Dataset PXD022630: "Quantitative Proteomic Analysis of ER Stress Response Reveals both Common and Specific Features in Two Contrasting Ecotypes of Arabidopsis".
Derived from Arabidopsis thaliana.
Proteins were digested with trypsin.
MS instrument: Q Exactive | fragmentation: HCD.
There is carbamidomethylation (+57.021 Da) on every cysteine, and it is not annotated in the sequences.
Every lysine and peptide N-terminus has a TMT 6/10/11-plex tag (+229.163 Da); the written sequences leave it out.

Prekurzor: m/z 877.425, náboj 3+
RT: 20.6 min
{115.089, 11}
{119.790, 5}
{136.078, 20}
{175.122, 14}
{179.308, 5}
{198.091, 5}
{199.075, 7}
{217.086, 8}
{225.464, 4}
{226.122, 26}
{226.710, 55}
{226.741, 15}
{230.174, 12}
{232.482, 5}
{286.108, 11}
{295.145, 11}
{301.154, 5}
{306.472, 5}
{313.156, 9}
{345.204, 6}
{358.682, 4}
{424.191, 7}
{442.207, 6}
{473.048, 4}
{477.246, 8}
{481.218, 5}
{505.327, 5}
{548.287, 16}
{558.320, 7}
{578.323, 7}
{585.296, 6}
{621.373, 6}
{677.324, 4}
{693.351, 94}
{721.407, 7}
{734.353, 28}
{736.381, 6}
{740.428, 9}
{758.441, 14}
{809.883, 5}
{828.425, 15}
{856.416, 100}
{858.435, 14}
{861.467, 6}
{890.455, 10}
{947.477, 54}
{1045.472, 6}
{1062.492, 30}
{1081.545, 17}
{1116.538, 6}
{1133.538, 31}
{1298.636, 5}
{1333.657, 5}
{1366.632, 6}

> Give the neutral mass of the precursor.
Using (m/z − 1.00728) × 3, the mass is 2629.253 Da.

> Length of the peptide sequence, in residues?
Number of residues: 24.

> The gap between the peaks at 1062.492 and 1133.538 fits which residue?
For a gap of 71.046, the match is alanine (A), with residue mass 71.037.

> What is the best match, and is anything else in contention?
SNFDYPQSESLAN(deam)GGVGEAGGTSR (0.99)

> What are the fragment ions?
175.122 [y1], 477.246 [y5], 548.287 [y6], 677.324 [y7], 734.353 [y8], 890.455 [y10], 947.477 [y11], 1062.492 [y12], 1133.538 [y13], 1333.657 [y15], 578.323 [b3], 693.351 [b4], 856.416 [b5], 1081.545 [b7], 358.682 [y8-H2O 2+], 1045.472 [y12-NH3], 1366.632 [b10-H2O], 828.425 [a5], 199.075 [internal SE-H2O], 217.086 [internal SE], 226.122 [internal PQ], 295.145 [internal PQS-H2O], 313.156 [internal PQS], 442.207 [internal PQSE], 136.078 [immonium Y], 230.174 [whole tag]